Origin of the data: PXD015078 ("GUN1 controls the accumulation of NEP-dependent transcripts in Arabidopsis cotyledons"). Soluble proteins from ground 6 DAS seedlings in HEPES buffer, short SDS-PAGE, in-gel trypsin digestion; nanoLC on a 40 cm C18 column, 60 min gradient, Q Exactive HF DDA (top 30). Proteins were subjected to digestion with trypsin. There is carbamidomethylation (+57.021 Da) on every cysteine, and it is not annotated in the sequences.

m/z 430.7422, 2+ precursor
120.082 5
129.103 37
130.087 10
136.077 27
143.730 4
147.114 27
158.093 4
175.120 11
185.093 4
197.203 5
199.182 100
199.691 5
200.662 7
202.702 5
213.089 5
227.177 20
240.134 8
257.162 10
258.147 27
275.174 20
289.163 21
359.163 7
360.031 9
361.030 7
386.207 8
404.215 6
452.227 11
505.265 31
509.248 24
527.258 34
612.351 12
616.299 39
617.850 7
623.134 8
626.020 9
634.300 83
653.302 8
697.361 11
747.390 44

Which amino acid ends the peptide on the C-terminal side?
Lysine (K)

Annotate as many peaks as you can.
{"a2": 199.182, "y5": 634.300, "y6": 747.390, "y5-H2O": 616.299, "y1-H2O": 129.103, "y4": 505.265, "y2-NH3": 258.147, "y1": 147.114, "b2": 227.177, "y2": 275.174, "y2-H2O": 257.162, "y1-NH3": 130.087, "y3-H2O": 386.207, "y3": 404.215}

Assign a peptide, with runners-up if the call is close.
LLETEQK, probability 0.99

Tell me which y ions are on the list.
y1, y2, y3, y4, y5 and y6.

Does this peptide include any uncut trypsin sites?
There are none.

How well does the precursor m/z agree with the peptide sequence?
The theoretical m/z is 430.7398, which gives an error of +5.5 ppm.